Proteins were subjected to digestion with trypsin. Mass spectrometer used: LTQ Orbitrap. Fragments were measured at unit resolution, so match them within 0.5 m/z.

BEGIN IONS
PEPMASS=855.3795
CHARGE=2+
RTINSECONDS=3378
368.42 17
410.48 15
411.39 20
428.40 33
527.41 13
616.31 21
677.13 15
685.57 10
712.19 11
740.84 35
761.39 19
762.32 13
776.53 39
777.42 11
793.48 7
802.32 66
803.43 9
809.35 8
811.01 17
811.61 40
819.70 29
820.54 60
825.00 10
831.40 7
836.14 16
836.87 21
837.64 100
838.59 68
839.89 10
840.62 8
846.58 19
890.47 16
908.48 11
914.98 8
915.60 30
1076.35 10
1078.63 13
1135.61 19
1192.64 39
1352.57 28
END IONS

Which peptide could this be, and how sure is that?
ASAGAC[Carbamidomethyl]GGYIWC[Carbamidomethyl]ATHK 0.99

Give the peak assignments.
- 616.31: y(5)
- 802.32: y(6) +W
- 915.60: y(7) +I
- 1078.63: y(8) +Y
- 1135.61: y(9) +G
- 1192.64: y(10) +G
- 1352.57: y(11) +C[Carbamidomethyl]
- 677.13: y(11)²⁺
- 740.84: y(13)²⁺ +GA
- 776.53: y(14)²⁺ +A
- 908.48: b(10)
- 811.01: y(15)-H2O²⁺
- 890.47: b(10)-H2O
- 846.58: p-H2O²⁺
- 803.43: y(6) isotope

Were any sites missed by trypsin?
No missed cleavages.

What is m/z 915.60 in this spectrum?
Ion y(7) is the peak at m/z 915.60: the last 7 residues (IWCATHK), charge 1+.

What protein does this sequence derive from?
Alpha-1,3-mannosyltransferase MNN1 (MNN1, P39106), residues 685 to 700.

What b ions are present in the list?
b10.